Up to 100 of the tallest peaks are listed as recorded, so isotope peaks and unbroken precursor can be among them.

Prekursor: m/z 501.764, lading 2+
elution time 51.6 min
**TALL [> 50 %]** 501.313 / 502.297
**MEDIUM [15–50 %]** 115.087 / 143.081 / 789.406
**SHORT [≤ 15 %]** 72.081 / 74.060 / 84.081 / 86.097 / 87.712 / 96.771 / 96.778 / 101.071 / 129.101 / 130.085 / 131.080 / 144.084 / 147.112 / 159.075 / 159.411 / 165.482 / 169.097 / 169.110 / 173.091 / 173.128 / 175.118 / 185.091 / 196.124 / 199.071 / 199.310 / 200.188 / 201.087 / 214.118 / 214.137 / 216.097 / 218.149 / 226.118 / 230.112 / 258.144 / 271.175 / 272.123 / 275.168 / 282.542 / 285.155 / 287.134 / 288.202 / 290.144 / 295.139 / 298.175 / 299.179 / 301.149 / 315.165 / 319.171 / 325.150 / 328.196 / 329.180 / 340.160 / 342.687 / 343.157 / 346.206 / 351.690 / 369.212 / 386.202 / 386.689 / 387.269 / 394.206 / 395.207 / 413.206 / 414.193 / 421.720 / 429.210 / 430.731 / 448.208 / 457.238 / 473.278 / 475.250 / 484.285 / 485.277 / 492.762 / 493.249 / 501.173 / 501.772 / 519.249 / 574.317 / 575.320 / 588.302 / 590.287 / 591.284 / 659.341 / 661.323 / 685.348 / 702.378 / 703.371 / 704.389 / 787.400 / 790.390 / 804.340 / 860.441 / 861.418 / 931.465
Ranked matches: {"AAASQVEQAK": "99%"}
Mods: none; Formula: C41H71N13O16; Matched intensity: 37%; Measured neutral mass: 1001.513 Da
Fragment ions:
72.081 immonium V
84.081 immonium K-NH3
101.071 immonium Q
115.087 a2
129.101 y1-H2O
130.085 y1-NH3
131.080 AS-CO internal
143.081 b2
144.084 b2 isotope
147.112 y1
159.075 AS internal
214.118 b3
216.097 SQ internal
218.149 y2
230.112 AAS internal
287.134 ASQ internal
301.149 b4
315.165 SQV internal
328.196 y3-H2O
329.180 y3-NH3
342.687 y6-H2O++
346.206 y3
351.690 y6++
386.202 y7-H2O++
386.689 y7-NH3++
395.207 y7++
421.720 y8-H2O++
429.210 b5
457.238 y4-H2O
475.250 y4
492.762 precursor-H2O++
493.249 precursor-NH3++
574.317 y5
575.320 y5 isotope
685.348 y6-NH3
702.378 y6
789.406 y7
860.441 y8

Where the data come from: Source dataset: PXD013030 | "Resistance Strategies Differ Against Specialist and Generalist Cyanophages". Conditions of this sample: organism: Synechococcus; treatment: cyanophage infection. Cleavage enzyme: trypsin. Instrument: Q Exactive (fragmentation by HCD).